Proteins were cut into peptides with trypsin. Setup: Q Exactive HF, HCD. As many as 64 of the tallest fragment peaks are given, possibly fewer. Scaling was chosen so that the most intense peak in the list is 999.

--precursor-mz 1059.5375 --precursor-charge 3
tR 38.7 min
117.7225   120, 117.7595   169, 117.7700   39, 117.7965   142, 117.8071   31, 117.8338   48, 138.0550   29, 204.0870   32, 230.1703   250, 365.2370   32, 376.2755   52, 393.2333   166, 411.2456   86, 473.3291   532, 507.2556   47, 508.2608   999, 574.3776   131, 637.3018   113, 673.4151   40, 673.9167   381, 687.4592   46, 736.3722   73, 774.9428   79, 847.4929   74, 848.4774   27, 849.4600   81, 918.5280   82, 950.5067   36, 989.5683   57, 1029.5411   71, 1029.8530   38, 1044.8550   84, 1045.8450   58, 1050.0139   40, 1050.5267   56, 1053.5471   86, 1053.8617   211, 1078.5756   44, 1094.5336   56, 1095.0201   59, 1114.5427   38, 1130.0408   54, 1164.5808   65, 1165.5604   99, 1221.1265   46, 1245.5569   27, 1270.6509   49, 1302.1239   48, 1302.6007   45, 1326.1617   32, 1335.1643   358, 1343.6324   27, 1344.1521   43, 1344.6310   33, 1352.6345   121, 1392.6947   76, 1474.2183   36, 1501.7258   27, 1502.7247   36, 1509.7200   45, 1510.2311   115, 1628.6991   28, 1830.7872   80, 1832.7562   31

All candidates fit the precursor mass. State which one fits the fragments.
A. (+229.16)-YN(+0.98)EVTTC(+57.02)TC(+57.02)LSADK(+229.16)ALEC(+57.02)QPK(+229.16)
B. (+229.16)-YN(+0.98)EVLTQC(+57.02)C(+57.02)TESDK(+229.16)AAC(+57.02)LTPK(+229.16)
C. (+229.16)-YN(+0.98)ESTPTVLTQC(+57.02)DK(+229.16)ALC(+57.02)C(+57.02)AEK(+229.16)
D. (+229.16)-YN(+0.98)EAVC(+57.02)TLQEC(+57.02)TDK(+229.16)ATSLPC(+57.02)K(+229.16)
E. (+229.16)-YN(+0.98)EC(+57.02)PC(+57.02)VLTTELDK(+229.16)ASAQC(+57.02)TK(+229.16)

(B)

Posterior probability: 99%
Marked peaks:
y1	376.2755
y2	473.3291
y3	574.3776
y4	687.4592
y5	847.4929
y6	918.5280
y7	989.5683
y8²⁺	673.9167
y10²⁺	774.9428
y14²⁺	1050.0139
y16²⁺	1164.5808
y17²⁺	1221.1265
y18²⁺	1270.6509
y19²⁺	1335.1643
y20²⁺	1392.6947
b1	393.2333
b2	508.2608
b3	637.3018
b4	736.3722
b5	849.4600
b6	950.5067
b7	1078.5756
b11	1628.6991
b13	1830.7872
b14²⁺	1094.5336
b15²⁺	1130.0408
b16²⁺	1165.5604
b17²⁺	1245.5569
b18²⁺	1302.1239
b19²⁺	1352.6345
y19-H2O²⁺	1326.1617
b19-H2O²⁺	1343.6324
a1	365.2370
p-H2O³⁺	1053.5471
p-NH3³⁺	1053.8617
tag ion	230.1703